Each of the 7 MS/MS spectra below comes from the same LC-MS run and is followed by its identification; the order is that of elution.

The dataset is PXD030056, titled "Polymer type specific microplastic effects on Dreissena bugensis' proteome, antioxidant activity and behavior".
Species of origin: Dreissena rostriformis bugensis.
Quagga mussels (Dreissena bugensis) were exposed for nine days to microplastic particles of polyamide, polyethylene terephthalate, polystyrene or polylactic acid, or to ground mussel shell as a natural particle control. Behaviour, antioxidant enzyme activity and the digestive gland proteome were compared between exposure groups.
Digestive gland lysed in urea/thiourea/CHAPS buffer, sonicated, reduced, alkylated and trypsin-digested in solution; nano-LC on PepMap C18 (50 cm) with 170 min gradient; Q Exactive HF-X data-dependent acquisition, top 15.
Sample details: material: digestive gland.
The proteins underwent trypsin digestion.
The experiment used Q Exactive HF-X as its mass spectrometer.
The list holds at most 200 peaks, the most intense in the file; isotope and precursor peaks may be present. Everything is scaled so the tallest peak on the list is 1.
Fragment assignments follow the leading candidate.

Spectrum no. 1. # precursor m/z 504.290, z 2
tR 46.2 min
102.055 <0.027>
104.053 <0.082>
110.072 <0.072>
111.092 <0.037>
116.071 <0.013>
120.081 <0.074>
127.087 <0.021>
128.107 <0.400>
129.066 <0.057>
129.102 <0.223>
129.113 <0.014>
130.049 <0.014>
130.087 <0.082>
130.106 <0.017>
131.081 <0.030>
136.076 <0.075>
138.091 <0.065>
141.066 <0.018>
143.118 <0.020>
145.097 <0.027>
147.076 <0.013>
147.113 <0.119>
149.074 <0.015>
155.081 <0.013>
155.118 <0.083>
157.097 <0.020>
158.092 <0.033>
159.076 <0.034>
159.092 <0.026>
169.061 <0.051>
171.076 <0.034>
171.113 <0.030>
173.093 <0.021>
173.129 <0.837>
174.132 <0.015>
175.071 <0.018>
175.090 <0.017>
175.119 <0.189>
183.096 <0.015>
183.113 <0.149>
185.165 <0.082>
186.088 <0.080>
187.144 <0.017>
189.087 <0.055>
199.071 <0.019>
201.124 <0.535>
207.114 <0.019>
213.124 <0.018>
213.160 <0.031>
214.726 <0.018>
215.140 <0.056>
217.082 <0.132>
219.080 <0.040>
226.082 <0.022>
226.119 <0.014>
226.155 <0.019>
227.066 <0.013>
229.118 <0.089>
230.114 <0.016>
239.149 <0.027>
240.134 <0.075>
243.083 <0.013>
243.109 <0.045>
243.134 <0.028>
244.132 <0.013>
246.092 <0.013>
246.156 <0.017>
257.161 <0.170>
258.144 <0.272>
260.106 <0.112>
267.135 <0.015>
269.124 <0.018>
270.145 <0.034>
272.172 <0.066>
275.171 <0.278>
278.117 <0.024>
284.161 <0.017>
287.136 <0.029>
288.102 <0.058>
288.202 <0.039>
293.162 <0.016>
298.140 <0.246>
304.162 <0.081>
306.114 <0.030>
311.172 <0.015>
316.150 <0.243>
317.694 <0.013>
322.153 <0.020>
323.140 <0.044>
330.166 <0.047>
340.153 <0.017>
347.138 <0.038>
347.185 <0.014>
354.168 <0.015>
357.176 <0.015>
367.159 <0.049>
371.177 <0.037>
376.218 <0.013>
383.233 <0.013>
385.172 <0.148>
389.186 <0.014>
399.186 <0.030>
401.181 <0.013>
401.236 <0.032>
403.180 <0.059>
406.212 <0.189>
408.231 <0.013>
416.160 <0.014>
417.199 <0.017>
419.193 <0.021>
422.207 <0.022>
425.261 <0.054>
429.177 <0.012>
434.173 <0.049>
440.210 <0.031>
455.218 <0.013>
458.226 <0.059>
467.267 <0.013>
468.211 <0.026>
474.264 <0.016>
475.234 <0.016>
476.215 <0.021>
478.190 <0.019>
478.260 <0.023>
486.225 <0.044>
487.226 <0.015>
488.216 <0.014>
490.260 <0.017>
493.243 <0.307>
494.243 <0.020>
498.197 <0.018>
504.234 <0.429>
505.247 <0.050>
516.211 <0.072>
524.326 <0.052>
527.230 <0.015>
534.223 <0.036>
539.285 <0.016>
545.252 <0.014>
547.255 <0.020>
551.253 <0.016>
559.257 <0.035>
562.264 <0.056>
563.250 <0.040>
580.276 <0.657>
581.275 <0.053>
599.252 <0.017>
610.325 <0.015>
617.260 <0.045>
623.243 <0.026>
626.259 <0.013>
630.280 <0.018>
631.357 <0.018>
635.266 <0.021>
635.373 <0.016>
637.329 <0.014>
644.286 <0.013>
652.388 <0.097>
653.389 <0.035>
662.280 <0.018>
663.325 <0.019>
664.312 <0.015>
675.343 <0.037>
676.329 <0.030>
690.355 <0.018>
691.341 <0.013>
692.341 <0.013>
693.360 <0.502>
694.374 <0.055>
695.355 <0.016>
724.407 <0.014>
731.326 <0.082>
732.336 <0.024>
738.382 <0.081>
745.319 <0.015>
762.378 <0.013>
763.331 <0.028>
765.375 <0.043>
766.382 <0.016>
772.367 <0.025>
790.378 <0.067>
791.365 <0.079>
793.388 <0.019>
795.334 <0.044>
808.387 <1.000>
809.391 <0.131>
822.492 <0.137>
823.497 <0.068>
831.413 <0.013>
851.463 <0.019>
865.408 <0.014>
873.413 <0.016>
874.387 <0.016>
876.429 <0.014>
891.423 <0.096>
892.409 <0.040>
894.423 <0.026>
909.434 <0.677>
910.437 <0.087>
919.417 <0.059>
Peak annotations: 110.072 immonium H, 129.113 immonium R, 158.092 a2, 169.061 b2-17, 175.119 y1, 186.088 b2, 226.082 b3-17, 243.109 b3, 288.202 y2, 408.231 y3-17, 425.261 y3, 467.267 y8-17^2, 524.326 y4, 652.388 y5, 653.389 y5 M+1, 822.492 y7, 823.497 y7 M+1
Candidate: GQGIQVHLR
Confidence: 0.90
PTMs: none
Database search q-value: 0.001
Residues the ladder does not order: G1-Q2

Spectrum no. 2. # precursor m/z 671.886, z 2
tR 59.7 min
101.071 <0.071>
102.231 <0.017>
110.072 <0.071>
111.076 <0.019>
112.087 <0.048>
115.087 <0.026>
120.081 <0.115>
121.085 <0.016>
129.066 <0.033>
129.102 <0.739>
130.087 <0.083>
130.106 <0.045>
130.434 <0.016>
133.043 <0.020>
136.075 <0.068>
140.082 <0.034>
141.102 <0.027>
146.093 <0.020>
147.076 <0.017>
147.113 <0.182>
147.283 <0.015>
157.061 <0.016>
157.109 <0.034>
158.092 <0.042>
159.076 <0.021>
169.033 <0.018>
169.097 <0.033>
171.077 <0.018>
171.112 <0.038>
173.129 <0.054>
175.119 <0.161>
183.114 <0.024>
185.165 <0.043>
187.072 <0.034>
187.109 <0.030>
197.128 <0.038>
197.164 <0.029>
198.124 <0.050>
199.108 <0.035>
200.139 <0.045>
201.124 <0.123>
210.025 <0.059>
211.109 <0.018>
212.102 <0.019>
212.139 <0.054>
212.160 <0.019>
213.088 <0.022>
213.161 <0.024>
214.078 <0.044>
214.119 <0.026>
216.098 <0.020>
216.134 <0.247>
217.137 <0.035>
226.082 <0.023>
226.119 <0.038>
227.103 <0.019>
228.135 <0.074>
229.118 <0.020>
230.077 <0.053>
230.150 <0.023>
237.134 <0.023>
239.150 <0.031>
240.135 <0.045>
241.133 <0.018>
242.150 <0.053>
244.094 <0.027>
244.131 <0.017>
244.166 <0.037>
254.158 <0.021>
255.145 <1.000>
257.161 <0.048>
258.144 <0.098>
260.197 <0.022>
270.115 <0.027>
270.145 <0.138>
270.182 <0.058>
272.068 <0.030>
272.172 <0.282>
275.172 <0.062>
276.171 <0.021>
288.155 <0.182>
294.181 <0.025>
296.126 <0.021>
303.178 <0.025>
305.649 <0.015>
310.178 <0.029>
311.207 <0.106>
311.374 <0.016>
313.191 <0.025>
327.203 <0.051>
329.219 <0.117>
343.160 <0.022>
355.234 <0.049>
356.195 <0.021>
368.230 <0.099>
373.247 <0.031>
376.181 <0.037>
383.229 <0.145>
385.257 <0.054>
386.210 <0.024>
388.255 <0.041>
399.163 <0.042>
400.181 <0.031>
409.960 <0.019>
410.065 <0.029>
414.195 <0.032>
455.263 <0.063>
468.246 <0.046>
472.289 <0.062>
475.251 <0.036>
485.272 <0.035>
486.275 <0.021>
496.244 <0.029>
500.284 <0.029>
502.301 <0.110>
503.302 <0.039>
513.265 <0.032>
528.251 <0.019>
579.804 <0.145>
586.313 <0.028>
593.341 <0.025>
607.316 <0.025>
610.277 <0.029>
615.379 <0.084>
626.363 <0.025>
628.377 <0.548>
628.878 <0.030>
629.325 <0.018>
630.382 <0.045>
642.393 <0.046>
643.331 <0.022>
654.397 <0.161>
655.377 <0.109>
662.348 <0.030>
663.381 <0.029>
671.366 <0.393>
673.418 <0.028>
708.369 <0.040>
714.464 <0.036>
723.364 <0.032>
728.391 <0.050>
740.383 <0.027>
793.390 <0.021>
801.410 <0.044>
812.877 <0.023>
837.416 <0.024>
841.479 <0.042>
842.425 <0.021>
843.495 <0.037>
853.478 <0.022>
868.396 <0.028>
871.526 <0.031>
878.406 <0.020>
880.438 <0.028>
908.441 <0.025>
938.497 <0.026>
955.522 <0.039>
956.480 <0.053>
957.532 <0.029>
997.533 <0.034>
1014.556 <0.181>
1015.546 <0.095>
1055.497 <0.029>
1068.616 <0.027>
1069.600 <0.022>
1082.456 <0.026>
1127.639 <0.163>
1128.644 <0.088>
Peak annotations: 101.071 immonium Q, 129.102 y1-18, 130.087 y1-17, 130.106 y1-18 M+1, 147.113 y1, 198.124 b2-18, 199.108 b2-17, 216.134 b2, 217.137 b2 M+1, 257.161 y2-18, 258.144 y2-17, 275.172 y2, 311.207 b3-18, 327.203 int(VIN), 329.219 b3, 343.160 int(NEV), 356.195 int(NLQ), 368.230 b4-18, 388.255 y3, 400.181 int(GNEV), 414.195 int(LGNE), 472.289 a5, 485.272 y4-17, 486.275 y4-17 M+1, 500.284 b5, 502.301 y4, 503.302 y4 M+1, 615.379 y5, 628.377 y11^2, 628.878 y11^2 M+1, 629.325 b6, 663.381 precursor-17^2, 714.464 y6, 728.391 b7, 841.479 b8, 843.495 y7, 938.497 b9-17, 955.522 b9, 957.532 y8, 997.533 y9-17, 1014.556 y9, 1068.616 b10, 1127.639 y10, 1128.644 y10 M+1
Candidate: SKLGNEVINLQK
Confidence: 0.99
PTMs: none
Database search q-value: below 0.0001
Residues the ladder does not order: none

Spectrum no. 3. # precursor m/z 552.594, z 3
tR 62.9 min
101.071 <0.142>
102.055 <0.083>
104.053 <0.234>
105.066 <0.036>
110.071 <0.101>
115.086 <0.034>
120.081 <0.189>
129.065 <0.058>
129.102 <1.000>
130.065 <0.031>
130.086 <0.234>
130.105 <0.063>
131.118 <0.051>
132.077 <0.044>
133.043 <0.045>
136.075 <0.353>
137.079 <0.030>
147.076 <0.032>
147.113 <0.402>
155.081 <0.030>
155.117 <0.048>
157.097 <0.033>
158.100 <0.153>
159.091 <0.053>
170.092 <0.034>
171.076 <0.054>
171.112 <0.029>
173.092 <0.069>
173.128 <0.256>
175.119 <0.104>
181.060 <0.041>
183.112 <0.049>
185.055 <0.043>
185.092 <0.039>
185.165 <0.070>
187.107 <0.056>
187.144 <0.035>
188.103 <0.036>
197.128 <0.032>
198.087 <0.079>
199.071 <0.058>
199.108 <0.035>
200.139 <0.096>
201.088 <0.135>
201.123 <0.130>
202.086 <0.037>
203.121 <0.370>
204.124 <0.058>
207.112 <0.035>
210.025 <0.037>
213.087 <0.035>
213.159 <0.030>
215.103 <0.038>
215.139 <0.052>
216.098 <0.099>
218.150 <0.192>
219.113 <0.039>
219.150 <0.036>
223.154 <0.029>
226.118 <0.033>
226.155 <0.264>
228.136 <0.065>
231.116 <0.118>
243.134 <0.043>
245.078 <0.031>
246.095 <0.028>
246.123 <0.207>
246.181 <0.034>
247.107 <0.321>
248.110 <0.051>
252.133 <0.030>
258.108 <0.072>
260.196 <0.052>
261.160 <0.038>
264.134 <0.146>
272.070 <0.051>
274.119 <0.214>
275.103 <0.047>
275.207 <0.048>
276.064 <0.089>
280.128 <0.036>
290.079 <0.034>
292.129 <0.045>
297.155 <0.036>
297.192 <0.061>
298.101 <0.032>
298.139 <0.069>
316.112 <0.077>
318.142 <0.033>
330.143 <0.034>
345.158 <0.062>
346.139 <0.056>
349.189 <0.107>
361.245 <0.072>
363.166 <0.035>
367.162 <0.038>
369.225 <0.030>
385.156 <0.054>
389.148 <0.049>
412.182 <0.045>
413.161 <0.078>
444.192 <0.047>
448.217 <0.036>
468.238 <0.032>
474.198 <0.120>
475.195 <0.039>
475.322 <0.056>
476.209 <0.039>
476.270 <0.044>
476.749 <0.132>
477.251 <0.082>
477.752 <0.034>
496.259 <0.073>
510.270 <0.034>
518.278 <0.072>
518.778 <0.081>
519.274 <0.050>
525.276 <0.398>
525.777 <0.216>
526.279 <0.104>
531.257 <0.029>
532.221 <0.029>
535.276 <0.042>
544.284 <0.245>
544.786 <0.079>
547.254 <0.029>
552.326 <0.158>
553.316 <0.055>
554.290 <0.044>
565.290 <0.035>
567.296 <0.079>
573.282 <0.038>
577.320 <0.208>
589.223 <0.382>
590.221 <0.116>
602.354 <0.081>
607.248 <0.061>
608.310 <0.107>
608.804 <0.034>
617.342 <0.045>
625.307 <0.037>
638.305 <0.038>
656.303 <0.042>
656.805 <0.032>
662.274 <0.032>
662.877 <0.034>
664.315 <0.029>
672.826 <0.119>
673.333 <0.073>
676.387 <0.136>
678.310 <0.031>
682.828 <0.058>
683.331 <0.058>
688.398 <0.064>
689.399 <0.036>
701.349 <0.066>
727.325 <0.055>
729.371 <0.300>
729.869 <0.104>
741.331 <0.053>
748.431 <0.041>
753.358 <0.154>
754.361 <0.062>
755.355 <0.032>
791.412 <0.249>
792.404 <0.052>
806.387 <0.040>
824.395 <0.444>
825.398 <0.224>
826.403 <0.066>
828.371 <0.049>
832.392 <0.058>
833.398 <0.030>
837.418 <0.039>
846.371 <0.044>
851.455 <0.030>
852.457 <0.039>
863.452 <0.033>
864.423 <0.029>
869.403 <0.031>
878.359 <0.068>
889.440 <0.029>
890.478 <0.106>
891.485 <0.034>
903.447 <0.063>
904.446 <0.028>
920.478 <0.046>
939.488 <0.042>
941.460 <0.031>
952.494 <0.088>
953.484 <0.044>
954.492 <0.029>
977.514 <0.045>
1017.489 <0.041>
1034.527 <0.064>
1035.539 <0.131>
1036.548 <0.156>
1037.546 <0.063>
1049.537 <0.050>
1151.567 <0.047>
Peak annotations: 101.071 a1, 102.055 immonium E, 104.053 immonium M, 120.081 immonium F, 129.102 y1-18, 130.086 y1-17, 130.105 y1-18 M+1, 136.075 immonium Y, 137.079 immonium Y M+1, 147.113 y1, 200.139 y2-18, 201.123 y2-17, 218.150 y2, 258.108 int(AGE), 264.134 a2, 274.119 b2-18, 275.103 b2-17, 292.129 b2, 297.192 int(PKA), 298.101 int(AED-18), 316.112 int(AED), 345.158 b3-18, 346.139 b3-17, 349.189 y3, 363.166 b3, 468.238 y9-17^2, 474.198 b4-18, 476.749 y9^2, 477.251 y9^2 M+1, 477.752 y9^2 M+2, 496.259 y4, 525.276 y10^2, 525.777 y10^2 M+1, 526.279 y10^2 M+2, 554.290 int(PKAGEA), 567.296 y5, 589.223 b5-18, 590.221 b5-18 M+1, 638.305 y12-18^2, 682.828 y13^2, 683.331 y13^2 M+1, 753.358 y7, 754.361 y7 M+1, 755.355 y14-18^2, 806.387 y8-18, 824.395 y8, 825.398 y8 M+1, 826.403 y8 M+2, 952.494 y9, 1049.537 y10
Candidate: QYAEDPKAGEAFMAK
Confidence: 0.99
PTMs: none
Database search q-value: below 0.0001
Residues the ladder does not order: Q1-Y2, E4-D5, G9-E10

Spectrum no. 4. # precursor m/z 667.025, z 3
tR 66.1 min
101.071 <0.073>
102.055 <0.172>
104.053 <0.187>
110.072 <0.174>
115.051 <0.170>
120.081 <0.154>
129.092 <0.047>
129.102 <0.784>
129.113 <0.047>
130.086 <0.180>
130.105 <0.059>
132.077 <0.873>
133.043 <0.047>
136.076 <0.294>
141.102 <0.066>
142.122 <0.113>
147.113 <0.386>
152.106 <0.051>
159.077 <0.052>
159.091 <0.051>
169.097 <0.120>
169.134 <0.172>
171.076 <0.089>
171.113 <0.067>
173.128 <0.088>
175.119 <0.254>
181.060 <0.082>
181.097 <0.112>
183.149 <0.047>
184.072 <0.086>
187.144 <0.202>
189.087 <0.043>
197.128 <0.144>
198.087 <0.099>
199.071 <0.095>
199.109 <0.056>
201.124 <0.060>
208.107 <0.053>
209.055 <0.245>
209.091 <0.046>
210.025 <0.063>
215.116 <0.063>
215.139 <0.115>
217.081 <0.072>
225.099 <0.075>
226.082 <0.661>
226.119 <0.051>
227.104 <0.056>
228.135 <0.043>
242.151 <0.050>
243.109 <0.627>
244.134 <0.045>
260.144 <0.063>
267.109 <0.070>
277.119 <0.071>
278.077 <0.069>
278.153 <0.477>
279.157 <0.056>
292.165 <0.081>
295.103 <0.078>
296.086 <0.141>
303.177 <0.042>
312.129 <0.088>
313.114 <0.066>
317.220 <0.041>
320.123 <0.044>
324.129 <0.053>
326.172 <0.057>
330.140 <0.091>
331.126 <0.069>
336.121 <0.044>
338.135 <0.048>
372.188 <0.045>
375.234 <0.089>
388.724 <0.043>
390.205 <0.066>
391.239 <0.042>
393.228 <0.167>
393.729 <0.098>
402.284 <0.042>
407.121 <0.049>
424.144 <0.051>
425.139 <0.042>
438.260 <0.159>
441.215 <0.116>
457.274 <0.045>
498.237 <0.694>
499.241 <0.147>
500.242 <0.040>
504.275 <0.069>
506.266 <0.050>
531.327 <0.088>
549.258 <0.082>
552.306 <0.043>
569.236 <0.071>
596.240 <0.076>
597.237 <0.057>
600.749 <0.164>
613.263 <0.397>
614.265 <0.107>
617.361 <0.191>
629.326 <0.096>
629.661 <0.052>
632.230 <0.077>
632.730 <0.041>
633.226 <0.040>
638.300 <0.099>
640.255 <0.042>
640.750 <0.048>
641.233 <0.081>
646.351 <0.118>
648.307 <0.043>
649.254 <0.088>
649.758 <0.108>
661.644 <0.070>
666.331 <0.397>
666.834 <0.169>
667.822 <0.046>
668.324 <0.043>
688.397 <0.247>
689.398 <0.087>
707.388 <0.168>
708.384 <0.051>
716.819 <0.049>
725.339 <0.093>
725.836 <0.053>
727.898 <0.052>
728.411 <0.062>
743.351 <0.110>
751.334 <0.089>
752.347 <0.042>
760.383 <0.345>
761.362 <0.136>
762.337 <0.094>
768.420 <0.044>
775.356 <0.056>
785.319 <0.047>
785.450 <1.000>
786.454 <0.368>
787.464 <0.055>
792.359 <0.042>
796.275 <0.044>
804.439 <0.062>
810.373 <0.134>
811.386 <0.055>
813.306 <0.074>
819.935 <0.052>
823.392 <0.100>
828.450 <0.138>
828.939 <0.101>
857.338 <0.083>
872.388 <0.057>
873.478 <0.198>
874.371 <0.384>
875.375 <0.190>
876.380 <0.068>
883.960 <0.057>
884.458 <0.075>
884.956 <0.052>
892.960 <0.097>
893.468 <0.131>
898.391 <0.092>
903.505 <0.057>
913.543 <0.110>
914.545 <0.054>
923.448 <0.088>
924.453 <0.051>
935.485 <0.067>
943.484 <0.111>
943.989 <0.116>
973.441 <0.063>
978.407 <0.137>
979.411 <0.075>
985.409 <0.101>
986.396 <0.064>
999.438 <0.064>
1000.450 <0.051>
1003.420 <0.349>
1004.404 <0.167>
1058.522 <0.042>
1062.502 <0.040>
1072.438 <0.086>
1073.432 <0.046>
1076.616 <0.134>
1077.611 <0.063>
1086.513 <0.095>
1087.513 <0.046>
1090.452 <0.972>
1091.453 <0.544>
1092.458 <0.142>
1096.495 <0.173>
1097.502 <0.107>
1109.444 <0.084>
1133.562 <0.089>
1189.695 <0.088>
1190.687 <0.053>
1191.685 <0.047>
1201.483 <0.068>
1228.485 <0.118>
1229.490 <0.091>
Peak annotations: 101.071 immonium Q, 102.055 immonium E, 110.072 immonium H, 129.113 immonium R, 136.076 immonium Y, 175.119 y1, 187.144 a2, 197.128 b2-18, 215.139 b2, 313.114 int(ESN-18), 326.172 b3-18, 331.126 int(ESN), 375.234 y3, 393.228 y7^2, 393.729 y7^2 M+1, 457.274 y8^2, 504.275 y4, 617.361 y5, 629.326 y16^3, 629.661 y16^3 M+1, 688.397 y6, 689.398 y6 M+1, 727.898 y12^2, 768.420 y7-17, 785.450 y7, 786.454 y7 M+1, 787.464 y7 M+2, 792.359 b7-18, 810.373 b7, 819.935 y14-17^2, 828.450 y14^2, 883.960 y15-18^2, 884.458 y15-17^2, 884.956 y15-17^2 M+1, 892.960 y15^2, 893.468 y15^2 M+1, 913.543 y8, 914.545 y8 M+1, 923.448 b8, 924.453 b8 M+1, 943.484 y16^2, 943.989 y16^2 M+1, 1058.522 a9, 1076.616 y9, 1077.611 y9 M+1, 1086.513 b9, 1087.513 b9 M+1, 1189.695 y10
Candidate: LTESNHQLYKPALESLR
Confidence: 0.99
PTMs: none
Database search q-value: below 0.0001
Residues the ladder does not order: S4-N5, H6-Q7, S15-L16

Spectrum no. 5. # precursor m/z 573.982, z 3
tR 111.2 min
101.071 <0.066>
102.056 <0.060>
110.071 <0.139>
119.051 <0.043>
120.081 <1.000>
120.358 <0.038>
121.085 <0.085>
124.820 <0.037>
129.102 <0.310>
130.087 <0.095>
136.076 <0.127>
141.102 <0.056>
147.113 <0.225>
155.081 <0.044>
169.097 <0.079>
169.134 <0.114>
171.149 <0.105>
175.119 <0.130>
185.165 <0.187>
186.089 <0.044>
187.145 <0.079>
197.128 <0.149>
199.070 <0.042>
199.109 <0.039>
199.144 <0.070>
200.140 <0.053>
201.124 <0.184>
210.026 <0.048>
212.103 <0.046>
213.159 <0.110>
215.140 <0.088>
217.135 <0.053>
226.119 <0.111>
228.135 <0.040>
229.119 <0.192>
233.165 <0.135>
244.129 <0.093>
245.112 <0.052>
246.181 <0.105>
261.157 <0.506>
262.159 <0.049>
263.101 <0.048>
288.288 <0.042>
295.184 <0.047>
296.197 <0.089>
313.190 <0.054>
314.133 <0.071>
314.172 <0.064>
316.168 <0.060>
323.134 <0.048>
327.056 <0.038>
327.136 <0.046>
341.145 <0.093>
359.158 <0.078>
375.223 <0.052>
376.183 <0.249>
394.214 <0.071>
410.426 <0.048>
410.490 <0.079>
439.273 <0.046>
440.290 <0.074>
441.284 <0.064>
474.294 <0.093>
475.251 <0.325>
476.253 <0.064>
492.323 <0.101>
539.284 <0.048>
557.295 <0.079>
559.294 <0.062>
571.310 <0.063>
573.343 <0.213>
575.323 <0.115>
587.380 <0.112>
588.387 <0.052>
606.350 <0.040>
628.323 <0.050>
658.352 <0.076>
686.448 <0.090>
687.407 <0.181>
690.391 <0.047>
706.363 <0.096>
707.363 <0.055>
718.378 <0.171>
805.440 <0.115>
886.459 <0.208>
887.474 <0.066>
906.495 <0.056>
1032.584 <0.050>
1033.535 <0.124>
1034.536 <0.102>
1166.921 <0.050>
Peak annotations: 102.056 immonium E, 120.081 immonium F, 121.085 immonium F M+1, 129.102 y1-18, 130.087 y1-17, 141.102 int(PA-28), 147.113 y1, 169.097 int(PA), 171.149 int(VV-28), 185.165 int(IV-28), 199.144 int(VV), 201.124 a2, 213.159 int(IV), 229.119 b2, 244.129 y2-17, 261.157 y2, 262.159 y2 M+1, 263.101 int(DF), 314.172 int(VVD), 316.168 int(FPA), 359.158 y3-17, 376.183 y3, 475.251 y4, 476.253 y4 M+1, 557.295 y5-17, 571.310 b5, 687.407 y6, 718.378 b6, 886.459 b8, 1033.535 b9, 1034.536 b9 M+1
Candidate: VEVKDFPAFIVVDNK
Confidence: 0.99
PTMs: none
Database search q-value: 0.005
Residues the ladder does not order: V1-E2, V3-D5, P7-A8, I10-V11

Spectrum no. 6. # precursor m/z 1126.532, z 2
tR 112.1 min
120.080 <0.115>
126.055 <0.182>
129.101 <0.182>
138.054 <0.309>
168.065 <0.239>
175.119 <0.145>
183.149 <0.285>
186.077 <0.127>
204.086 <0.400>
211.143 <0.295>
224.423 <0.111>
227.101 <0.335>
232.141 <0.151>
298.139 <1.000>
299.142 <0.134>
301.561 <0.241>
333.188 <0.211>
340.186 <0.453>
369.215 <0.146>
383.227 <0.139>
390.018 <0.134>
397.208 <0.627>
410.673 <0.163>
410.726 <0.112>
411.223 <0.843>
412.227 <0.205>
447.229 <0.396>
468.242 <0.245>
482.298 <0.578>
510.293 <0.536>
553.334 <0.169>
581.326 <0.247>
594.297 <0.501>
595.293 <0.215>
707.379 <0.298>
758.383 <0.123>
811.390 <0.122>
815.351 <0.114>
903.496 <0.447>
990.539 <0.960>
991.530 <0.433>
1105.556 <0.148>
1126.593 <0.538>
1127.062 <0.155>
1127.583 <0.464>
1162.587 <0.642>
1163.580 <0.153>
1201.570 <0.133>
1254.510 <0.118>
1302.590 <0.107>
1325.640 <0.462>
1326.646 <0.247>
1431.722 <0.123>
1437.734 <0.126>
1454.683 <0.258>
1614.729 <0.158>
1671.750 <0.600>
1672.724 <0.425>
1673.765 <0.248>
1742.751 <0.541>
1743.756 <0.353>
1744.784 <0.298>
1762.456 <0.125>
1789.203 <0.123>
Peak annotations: 120.080 immonium F, 175.119 y1, 183.149 a2, 211.143 b2, 227.101 int(PE), 232.141 y2, 298.139 int(PEA), 299.142 int(PEA) M+1, 333.188 y3, 340.186 b3, 383.227 a4, 397.208 int(PEAV), 411.223 b4, 412.227 b4 M+1, 447.229 y4, 468.242 int(PEAVA), 482.298 a5, 510.293 b5, 553.334 a6, 581.326 b6, 594.297 y5, 707.379 y6, 903.496 y8, 990.539 y9, 1105.556 y10, 1162.587 y11, 1163.580 y11 M+1, 1325.640 y12, 1326.646 y12 M+1, 1454.683 y13, 1614.729 y14, 1671.750 y15, 1742.751 y16, 1743.756 y16 M+1
Candidate: LPEAVAGC[Carbamidomethyl]EYGDSPVLFNTGR
Confidence: 0.99
PTMs: carbamidomethylation on C8
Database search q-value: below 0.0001
Residues the ladder does not order: L1-P2, P14-V15

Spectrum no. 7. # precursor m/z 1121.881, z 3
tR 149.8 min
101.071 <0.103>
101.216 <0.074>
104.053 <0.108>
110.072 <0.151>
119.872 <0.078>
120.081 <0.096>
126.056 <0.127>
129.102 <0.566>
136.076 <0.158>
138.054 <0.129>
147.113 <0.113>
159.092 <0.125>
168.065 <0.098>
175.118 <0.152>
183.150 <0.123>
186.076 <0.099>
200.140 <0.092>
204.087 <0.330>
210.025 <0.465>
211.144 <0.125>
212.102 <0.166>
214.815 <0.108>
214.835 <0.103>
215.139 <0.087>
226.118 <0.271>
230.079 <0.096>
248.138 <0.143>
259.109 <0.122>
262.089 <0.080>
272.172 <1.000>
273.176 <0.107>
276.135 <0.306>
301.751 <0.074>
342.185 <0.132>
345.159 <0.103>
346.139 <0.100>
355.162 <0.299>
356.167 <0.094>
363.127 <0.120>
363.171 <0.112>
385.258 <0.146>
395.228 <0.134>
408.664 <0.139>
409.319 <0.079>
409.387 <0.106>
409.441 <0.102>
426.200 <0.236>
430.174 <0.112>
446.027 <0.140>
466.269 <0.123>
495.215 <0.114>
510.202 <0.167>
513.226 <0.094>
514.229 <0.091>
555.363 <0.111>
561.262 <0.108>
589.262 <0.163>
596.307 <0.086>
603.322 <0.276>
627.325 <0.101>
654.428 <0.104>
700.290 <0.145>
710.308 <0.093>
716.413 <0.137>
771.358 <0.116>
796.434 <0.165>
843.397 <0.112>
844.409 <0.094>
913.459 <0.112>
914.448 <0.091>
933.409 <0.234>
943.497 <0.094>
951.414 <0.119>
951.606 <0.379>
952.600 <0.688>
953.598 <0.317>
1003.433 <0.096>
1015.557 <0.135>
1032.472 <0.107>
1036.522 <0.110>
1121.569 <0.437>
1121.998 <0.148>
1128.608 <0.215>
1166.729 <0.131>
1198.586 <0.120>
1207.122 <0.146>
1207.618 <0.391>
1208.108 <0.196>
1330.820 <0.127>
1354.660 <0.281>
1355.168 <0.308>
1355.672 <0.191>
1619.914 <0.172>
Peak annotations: 101.071 a1, 104.053 immonium M, 110.072 immonium H, 120.081 immonium F, 129.102 y1-18, 136.076 immonium Y, 147.113 y1, 248.138 a2, 259.109 b2-17, 276.135 b2, 342.185 int(PIM), 345.159 b3-18, 346.139 b3-17, 355.162 int(PQE), 356.167 int(PQE) M+1, 363.171 b3, 395.228 y3, 426.200 int(PQEA), 466.269 y4, 589.262 int(PQEAY), 603.322 y5, 700.290 b6-17, 716.413 y6, 933.409 b8-18, 951.414 b8, 1036.522 y20^2, 1128.608 y10, 1198.586 y23-17^2, 1207.122 y23^2, 1207.618 y23^2 M+1
Candidate: QFSPQEAYPIMLGDTDASGNLNANIIHAFTK
Confidence: 0.90
PTMs: none
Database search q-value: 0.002
Residues the ladder does not order: Q1-F2, P4-Y8, P9-M11, L12-L21, N22-I25, F29-T30